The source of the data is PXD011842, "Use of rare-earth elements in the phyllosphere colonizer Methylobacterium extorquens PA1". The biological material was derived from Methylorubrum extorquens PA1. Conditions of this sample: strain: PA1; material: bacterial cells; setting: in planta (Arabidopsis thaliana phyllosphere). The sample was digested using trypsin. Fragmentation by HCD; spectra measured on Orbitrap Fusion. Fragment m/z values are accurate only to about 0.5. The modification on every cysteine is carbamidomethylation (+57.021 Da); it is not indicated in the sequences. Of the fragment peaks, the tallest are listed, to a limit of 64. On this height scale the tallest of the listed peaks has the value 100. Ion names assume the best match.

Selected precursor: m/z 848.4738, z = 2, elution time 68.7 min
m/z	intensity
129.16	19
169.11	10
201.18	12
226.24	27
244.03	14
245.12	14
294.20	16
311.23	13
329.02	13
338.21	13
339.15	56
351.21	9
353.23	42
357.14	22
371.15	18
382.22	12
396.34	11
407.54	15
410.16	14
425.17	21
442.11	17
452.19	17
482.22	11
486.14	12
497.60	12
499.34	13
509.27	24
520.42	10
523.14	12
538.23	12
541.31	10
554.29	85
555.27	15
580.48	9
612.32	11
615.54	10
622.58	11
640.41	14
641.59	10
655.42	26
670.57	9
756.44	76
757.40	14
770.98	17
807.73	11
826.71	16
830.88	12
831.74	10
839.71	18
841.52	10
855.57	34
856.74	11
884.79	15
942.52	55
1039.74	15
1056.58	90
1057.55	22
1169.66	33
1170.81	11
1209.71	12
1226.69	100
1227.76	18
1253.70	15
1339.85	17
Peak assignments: a2 at 129.16, b3-H2O at 226.24, b3 at 244.03, y3-H2O at 311.23, b4-H2O at 339.15, b4 at 357.14, a6 at 499.34, b6-H2O at 509.27, y5 at 554.29, y5 isotope at 555.27, b7 at 640.41, y6 at 655.42, y13^2+ at 670.57, y7 at 756.44, y7 isotope at 757.40, parent-H2O^2+ at 839.71, b9 at 841.52, y8 at 855.57, y8 isotope at 856.74, y9 at 942.52, y10 at 1056.58, y10 isotope at 1057.55, y11 at 1169.66, y11 isotope at 1170.81, y12 at 1226.69, y12 isotope at 1227.76, y13 at 1339.85
Peptide: GVSLLGINSVTTPQGPR (near certain, 99%)
Mods: none
Formula: C73H126N22O24
Error: +0.9 ppm
Bonds covered: 10 of 16
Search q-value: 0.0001
Neutral mass: 1694.933 Da
Order not fixed by the main ion series: G1-S3, P13-R17